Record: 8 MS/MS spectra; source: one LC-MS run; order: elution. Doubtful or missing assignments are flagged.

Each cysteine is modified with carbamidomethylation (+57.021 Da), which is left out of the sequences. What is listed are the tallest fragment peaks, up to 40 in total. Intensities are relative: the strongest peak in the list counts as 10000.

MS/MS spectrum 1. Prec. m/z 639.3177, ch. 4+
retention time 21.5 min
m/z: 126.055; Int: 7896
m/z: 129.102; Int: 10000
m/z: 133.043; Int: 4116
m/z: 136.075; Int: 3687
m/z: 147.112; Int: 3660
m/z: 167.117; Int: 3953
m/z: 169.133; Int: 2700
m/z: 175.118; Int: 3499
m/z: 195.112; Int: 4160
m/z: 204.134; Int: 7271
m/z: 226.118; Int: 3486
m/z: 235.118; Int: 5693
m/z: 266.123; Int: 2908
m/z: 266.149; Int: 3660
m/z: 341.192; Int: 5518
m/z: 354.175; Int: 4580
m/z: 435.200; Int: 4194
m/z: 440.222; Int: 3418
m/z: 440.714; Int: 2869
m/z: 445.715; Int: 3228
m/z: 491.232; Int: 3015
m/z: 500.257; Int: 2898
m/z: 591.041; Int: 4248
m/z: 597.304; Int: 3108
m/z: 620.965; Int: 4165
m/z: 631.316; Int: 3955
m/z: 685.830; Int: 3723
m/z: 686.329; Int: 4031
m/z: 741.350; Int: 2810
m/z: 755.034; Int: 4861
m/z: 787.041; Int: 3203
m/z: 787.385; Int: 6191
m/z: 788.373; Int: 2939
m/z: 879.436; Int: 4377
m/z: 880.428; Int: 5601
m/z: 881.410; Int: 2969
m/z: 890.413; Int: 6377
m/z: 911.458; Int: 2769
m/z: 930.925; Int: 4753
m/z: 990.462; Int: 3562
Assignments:
129.10,y1-H2O
147.11,y1
167.12,a2
195.11,b2
204.13,y2
266.12,int AHG
266.15,int PPA
341.19,y3
354.18,int PQQ
440.71,y8^2
491.23,int HPQQ
500.26,int PPAPH
620.97,y16^3
685.83,y12^2
686.33,y12^2 iso1
755.03,y20^3
787.39,y21^3
880.43,y8
Candidates, best first:
1. PPPPAPHPQQHPQQHPQN[+0.9840]QAHGK | 25%
2. PPPPAPHPQQHPQQHPQNQ[+0.9840]AHGK | 20%
3. PPPPAPHPQQHPQQHPQ[+0.9840]NQAHGK | 15%
4. PPPPAPHPQQHPQ[+0.9840]QHPQNQAHGK | 15%
Same sequence; the site is what is uncertain.

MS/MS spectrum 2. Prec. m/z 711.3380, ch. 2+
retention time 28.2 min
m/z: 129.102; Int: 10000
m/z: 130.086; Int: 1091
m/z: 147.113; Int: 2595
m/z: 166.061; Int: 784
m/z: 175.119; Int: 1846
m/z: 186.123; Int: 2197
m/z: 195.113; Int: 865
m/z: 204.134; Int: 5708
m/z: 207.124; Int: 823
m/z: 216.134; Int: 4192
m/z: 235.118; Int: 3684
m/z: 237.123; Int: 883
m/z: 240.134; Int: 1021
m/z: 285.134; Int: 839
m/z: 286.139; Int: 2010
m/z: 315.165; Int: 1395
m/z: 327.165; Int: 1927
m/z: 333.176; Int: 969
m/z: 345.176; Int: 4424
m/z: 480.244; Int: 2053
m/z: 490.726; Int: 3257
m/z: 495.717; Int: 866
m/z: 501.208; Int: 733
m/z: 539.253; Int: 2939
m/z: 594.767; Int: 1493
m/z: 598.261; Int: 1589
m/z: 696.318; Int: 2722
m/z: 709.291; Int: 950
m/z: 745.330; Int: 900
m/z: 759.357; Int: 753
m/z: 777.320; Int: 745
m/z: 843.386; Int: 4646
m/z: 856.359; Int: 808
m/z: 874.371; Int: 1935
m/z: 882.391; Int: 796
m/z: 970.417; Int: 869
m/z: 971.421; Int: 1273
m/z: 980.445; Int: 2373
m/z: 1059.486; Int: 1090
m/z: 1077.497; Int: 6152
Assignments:
129.10,y1-H2O
130.09,y1-NH3
147.11,y1
186.12,y2-H2O
204.13,y2
207.12,int PH-CO
216.13,b2
235.12,int PH
285.13,int HF
315.17,y3-H2O
327.17,b3-H2O
333.18,y3
345.18,b3
480.24,y4
490.73,y8^2
501.21,int HFTD
539.25,y9^2
594.77,y10-H2O^2
598.26,int PHFTD
696.32,y6
745.33,int PHFTDF
843.39,y7
980.45,y8
1059.49,y9-H2O
1077.50,y9
Candidates, best first:
1. SKEPHFTDFEGK | 99%
Matched intensity: 81%; Cleavages seen: 9 of 11; Species: Homo sapiens

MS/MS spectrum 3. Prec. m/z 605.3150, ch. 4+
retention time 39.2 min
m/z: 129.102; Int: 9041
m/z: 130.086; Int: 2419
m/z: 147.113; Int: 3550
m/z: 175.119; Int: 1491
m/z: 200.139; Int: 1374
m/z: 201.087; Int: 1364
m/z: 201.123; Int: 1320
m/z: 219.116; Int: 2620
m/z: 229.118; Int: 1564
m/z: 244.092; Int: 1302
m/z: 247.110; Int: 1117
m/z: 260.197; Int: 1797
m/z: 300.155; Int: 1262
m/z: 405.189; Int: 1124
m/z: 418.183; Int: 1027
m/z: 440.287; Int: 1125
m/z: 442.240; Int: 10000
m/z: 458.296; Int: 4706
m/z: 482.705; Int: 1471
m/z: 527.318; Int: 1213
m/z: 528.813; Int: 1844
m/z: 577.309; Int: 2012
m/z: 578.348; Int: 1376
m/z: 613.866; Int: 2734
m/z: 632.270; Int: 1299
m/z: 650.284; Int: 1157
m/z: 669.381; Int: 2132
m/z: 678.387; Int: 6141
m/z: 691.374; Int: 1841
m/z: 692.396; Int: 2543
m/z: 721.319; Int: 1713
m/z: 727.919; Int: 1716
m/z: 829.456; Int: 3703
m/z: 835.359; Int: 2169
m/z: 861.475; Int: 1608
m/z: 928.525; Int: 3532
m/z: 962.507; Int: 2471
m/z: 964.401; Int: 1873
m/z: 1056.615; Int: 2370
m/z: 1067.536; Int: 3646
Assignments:
129.10,y1-H2O
130.09,y1-NH3
147.11,y1
200.14,b2
201.09,int EA
201.12,int EV-CO
229.12,int EV
244.09,int NE
260.20,y2
300.16,int VEA
418.18,b8^2
440.29,y4-H2O
458.30,y4
482.71,b9^2
528.81,y9^2
578.35,y10^2
613.87,y11^2
650.28,b6
669.38,y12-H2O^2
678.39,y12^2
692.40,y6
721.32,b7
727.92,y13^2
829.46,y7
835.36,b8
928.53,y8
964.40,b9
1056.62,y9
Candidates, best first:
1. AKM[+15.9949]DSTANEVEAVKVHSFPTLK | 99%
Matched intensity: 69%; Cleavages seen: 15 of 21; Species: Homo sapiens

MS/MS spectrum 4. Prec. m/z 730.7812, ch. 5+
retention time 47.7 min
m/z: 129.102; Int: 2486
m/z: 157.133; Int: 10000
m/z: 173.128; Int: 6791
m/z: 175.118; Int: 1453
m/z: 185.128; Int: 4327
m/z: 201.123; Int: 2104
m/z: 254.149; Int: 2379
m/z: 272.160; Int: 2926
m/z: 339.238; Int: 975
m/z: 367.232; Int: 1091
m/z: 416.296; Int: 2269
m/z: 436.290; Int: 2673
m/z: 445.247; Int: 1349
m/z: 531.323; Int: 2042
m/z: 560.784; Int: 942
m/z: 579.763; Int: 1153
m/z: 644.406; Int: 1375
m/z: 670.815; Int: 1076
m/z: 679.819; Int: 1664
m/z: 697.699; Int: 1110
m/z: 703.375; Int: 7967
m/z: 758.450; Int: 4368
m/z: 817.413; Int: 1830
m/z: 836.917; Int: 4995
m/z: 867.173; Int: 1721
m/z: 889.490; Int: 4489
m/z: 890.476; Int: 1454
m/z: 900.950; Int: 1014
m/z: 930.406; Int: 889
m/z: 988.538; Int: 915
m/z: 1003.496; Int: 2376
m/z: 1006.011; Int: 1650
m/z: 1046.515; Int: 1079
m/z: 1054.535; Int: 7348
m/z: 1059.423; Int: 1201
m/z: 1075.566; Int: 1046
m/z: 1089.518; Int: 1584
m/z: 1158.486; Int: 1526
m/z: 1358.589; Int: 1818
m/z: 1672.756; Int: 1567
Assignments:
157.13,a2
173.13,int LS-CO
175.12,y1
185.13,b2
201.12,int LS
254.15,b3-H2O
272.16,b3
339.24,int PIK
367.23,b4-H2O
416.30,y3
436.29,int PPIK
445.25,y7^2
531.32,y4
644.41,y5
703.38,y19^3
758.45,y6
836.92,y15^2
889.49,y7
Candidates, best first:
1. ALSIEESCRPGDKVPPIKPNAGEESVMNLDKLR | 90%
Matched intensity: 63%; Cleavages seen: 10 of 32; Species: Homo sapiens

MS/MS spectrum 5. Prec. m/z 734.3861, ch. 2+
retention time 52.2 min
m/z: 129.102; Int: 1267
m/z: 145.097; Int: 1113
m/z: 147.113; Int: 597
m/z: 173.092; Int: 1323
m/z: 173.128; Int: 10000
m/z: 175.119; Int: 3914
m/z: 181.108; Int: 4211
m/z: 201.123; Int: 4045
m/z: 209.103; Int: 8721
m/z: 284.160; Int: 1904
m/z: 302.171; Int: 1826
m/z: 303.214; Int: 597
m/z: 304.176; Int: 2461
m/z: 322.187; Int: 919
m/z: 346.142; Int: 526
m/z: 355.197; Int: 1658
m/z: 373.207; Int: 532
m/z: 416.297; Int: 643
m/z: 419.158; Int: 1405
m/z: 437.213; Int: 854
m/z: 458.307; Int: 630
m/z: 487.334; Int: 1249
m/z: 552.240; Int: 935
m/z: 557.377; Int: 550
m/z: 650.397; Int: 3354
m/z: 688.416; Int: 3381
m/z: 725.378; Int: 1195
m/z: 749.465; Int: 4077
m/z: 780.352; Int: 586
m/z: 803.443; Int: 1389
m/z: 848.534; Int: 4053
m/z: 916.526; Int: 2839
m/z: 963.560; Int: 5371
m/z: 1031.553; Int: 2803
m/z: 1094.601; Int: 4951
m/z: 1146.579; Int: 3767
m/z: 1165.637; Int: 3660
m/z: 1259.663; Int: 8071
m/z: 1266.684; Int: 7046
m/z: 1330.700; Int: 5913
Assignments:
175.12,y1
181.11,a2
209.10,b2
304.18,b3-H2O
322.19,b3
346.14,int DMV
437.21,b4
458.31,y4
552.24,b5
557.38,y5
688.42,y6
725.38,p-H2O^2
780.35,b7
803.44,y7
916.53,y8
1031.55,y9
1146.58,y10
1259.66,y11
1330.70,y12
Candidates, best first:
1. HALDDLDMVAIVR | 99%
Matched intensity: 47%; Cleavages seen: 10 of 12; Species: Homo sapiens

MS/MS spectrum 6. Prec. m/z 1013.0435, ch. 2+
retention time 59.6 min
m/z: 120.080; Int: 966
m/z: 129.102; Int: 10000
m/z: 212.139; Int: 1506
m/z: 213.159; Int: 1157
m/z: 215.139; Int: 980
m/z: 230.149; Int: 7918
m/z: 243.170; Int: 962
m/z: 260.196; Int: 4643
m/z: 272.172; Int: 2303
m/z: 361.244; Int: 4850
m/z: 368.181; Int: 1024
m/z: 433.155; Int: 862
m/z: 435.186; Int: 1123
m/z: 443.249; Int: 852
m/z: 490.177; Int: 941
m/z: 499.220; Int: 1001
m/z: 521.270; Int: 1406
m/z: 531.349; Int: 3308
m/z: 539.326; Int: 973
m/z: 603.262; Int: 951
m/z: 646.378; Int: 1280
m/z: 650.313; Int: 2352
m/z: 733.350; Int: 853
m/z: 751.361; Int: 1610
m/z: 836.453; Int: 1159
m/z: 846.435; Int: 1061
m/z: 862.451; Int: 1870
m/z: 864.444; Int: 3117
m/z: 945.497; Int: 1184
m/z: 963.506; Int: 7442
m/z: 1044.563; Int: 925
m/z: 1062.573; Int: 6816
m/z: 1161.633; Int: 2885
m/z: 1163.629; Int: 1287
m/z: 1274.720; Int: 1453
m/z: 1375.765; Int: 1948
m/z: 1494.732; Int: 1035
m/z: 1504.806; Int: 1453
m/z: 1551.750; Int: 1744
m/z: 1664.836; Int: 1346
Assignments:
120.08,immonium F
212.14,int TK-H2O
213.16,int LV
215.14,int TL
230.15,int TK
243.17,y2-NH3
260.20,y2
361.24,y3
433.16,int TSED
435.19,int TGFE
443.25,int ETLV
521.27,b5
531.35,y5
646.38,y6
650.31,b6
733.35,b7-H2O
751.36,b7
836.45,a8
846.44,b8-H2O
862.45,y8
864.44,b8
945.50,b9-H2O
963.51,b9
1044.56,b10-H2O
1062.57,b10
1161.63,y11
1163.63,b11
1274.72,y12
1375.77,y13
1494.73,b14
1504.81,y14
1551.75,b15
1664.84,b16
Candidates, best first:
1. KSTGFETLVVTSEDGITKI | 99%
Matched intensity: 81%; Cleavages seen: 12 of 18; Species: Homo sapiens

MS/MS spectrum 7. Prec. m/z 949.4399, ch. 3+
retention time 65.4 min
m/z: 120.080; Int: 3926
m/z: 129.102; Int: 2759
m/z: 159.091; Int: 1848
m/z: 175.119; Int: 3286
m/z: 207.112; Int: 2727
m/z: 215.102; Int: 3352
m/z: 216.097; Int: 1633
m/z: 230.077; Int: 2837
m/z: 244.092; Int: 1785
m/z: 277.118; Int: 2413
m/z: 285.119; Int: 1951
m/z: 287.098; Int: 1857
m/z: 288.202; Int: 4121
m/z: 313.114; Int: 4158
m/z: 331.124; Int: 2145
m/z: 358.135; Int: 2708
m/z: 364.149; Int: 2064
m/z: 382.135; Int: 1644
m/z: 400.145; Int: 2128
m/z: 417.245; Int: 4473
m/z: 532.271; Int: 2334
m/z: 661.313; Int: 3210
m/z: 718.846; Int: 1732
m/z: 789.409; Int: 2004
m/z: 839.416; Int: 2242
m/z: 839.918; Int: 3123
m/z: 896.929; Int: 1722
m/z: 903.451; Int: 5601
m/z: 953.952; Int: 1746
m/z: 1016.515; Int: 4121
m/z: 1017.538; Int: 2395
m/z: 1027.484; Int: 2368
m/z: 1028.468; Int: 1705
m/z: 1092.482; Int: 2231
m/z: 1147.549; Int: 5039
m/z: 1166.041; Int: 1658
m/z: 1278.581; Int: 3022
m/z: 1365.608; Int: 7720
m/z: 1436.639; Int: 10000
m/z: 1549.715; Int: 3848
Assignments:
120.08,immonium F
175.12,y1
215.10,b2
216.10,int GGT
230.08,int ND
244.09,int DGA
277.12,int FE
287.10,int NDG
288.20,y2
331.12,int DGGT
358.14,int NDGA
364.15,int SFE
417.25,y3
532.27,y4
661.31,y5
718.85,y12^2
789.41,y6
839.42,y15^2
839.92,y15^2 iso1
896.93,y16^2
903.45,y7
953.95,y17^2
1027.48,y18^2
1365.61,y25-NH3^2
Candidates, best first:
1. VDGGTSFEFNDGAIASMMINKEDELR | 99%
Matched intensity: 58%; Cleavages seen: 13 of 25; Species: Homo sapiens

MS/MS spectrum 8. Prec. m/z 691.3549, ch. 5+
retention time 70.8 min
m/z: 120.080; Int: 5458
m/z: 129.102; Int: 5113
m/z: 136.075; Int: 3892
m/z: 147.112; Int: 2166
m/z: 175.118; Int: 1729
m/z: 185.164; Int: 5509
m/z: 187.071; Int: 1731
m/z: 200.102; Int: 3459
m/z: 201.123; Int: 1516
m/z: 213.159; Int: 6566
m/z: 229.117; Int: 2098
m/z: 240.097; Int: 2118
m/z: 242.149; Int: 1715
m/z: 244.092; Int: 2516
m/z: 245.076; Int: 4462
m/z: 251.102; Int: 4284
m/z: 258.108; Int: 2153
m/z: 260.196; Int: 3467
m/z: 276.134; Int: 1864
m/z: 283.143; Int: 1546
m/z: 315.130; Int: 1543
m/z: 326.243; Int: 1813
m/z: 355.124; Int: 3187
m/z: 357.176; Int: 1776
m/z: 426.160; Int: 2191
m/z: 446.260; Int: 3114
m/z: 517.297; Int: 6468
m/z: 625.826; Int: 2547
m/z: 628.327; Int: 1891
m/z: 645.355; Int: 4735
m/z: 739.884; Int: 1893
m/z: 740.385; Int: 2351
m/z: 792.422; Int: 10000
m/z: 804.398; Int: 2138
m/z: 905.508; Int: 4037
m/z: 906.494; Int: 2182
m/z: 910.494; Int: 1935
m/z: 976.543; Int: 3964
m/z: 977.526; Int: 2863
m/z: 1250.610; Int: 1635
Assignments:
120.08,immonium F
129.10,y1-H2O
147.11,y1
185.16,a2
187.07,int DA
200.10,int QA
201.12,int ID-CO
213.16,b2
229.12,int ID
240.10,int EQ-H2O
242.15,int LQ
244.09,int QD
245.08,int DE
258.11,int EQ
260.20,y2
276.13,int FQ
315.13,int QDA
326.24,b3
357.18,int QVE
446.26,y4
517.30,y5
625.83,b12^2
628.33,y6-NH3
645.36,y6
739.88,b14^2
740.39,b14^2 iso1
792.42,y7
804.40,b15^2
905.51,y8
976.54,y9
Candidates, best first:
1. VLLQANRDPDAGIDEAQVEQDAQALFQAGELK | 90%
Matched intensity: 80%; Cleavages seen: 13 of 31; Species: Homo sapiens

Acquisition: The sample material stems from Homo sapiens. Experimental condition: clinical group: histologically normal; time: fetal; material: liver; extract: basic reversed-phase peptide fractionation; method: basic reversed-phase fractionation, LTQ Orbitrap Elite; fraction: 15. Precursors were fragmented using HCD.